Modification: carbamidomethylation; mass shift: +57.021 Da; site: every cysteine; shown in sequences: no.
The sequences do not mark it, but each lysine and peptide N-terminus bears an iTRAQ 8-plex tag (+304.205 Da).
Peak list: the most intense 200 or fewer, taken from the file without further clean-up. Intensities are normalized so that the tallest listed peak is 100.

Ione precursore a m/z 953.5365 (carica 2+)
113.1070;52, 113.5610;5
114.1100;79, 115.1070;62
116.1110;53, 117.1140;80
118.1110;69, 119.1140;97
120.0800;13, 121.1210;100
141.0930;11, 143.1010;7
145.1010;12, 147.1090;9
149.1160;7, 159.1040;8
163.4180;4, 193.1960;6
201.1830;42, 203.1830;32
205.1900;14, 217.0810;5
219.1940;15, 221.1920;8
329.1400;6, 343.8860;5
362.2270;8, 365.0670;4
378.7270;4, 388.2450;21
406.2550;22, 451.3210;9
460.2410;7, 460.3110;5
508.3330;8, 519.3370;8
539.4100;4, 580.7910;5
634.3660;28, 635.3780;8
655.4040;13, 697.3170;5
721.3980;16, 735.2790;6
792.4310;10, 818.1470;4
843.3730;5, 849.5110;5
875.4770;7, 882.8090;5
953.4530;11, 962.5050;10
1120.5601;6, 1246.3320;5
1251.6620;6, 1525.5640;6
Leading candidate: TLDSATSTGIFGK (confidence 99%)
Modifications: only the fixed ones | Molecular formula: C70[13C]14H140N20[15N]2O27 | Calculated mass: 1905.0669 Da | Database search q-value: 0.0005
Interpreted peaks:
m/z 113.11: tag reporter
m/z 114.11: tag reporter
m/z 115.11: tag reporter
m/z 116.11: tag reporter
m/z 117.11: tag reporter
m/z 118.11: tag reporter
m/z 119.11: tag reporter
m/z 121.12: tag reporter
m/z 406.26: b1
m/z 451.32: y1
m/z 508.33: y2
m/z 519.34: b2
m/z 634.37: b3
m/z 655.40: y3
m/z 721.40: b4
m/z 792.43: b5
m/z 875.48: b6-H2O
m/z 962.51: b7-H2O
m/z 1120.56: b9-H2O
m/z 1251.66: b10

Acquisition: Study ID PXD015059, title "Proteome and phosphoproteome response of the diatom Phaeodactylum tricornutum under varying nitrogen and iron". The sample was sourced from Phaeodactylum tricornutum. Digestion protease: trypsin. Instrument: LTQ Orbitrap Velos.